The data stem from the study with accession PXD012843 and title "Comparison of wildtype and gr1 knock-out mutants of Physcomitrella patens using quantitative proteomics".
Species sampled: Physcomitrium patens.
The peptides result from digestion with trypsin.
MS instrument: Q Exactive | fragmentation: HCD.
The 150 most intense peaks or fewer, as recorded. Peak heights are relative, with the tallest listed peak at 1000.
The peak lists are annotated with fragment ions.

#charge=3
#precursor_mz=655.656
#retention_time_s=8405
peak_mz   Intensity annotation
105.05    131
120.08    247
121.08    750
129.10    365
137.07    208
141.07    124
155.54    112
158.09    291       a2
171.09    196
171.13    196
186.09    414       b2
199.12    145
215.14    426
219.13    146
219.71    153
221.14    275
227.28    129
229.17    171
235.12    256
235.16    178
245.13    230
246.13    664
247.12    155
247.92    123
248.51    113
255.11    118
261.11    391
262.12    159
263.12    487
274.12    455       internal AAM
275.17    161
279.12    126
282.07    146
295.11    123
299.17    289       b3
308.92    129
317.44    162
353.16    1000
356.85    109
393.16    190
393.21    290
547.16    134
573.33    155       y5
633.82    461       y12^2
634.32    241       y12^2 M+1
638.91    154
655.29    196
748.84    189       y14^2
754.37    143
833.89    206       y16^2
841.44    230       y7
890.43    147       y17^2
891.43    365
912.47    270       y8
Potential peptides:
1) NALGLDDPDAAAMHIEVGR	0.90
Monoisotopic mass: 1963.9422 Da; Share of listed intensity explained: 25%; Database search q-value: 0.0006; Observed mass: 1963.946 Da